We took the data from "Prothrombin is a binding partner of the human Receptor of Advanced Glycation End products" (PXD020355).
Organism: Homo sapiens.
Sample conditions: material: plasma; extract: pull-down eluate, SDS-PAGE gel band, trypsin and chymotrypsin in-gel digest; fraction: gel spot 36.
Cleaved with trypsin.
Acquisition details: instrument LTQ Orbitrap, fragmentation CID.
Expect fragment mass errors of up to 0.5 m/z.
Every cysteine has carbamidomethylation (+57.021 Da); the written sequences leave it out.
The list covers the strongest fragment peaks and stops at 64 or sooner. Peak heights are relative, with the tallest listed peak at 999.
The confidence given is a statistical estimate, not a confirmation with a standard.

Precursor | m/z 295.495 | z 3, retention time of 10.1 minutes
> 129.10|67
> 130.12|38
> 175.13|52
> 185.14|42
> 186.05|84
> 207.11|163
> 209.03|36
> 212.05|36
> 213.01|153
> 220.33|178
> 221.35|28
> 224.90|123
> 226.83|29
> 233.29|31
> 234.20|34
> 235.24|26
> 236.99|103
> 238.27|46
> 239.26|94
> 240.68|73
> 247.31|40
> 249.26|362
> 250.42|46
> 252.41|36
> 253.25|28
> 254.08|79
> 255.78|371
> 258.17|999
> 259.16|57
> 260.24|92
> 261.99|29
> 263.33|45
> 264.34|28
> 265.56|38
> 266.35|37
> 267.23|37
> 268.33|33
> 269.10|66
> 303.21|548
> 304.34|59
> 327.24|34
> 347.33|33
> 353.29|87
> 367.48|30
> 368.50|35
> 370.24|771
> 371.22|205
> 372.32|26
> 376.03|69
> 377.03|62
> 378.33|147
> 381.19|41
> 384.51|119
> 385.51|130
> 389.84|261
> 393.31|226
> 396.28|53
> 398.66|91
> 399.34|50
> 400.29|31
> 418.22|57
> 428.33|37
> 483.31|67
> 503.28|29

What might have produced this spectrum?
1. VRNPDQR, probability 0.98

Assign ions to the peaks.
175.13 y1 +R
303.21 y2 +Q
418.22 y3 +D
258.17 y4 2+ +P
393.31 y6 2+ +RN
370.24 b3 +VRN
239.26 b2-NH3
353.29 b3-NH3
371.22 b3 iso1

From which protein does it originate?
Cartilage oligomeric matrix protein (COMP, P49747), residues 331 to 337.

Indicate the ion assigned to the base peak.
The ion at m/z 258.17 is y4 2+, corresponding to the last 4 residues (PDQR), charge 2+.